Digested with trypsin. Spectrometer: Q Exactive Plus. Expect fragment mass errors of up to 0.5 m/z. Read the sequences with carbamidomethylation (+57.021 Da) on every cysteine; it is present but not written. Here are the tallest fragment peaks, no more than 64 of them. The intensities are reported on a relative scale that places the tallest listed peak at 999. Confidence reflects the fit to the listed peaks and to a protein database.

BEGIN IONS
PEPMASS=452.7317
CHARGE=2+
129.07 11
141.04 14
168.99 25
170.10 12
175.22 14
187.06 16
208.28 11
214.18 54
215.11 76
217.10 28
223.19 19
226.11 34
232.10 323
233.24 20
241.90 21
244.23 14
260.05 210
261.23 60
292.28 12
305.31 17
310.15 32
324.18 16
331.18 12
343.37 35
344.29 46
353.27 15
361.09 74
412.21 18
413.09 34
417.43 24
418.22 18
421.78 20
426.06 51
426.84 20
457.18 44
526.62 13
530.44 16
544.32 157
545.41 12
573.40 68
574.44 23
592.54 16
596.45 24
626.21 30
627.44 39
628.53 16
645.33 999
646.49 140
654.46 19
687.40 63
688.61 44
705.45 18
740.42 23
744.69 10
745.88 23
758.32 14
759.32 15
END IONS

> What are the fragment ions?
232.10 → a2
260.05 → b2
361.09 → b3
457.18 → y4
544.32 → y5
545.41 → y5 isotope
626.21 → b6-H2O
645.33 → y6
646.49 → y6 isotope
740.42 → b7-H2O

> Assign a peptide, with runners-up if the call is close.
CVTSPVNK, confident, 99%

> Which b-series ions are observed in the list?
b2 and b3.

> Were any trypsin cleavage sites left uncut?
Missed cleavages: none.

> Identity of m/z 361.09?
Ion: b3. m/z: 361.09. Corresponds to the first 3 residues (CVT), charge 1+.

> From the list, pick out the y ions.
y4, y5 and y6.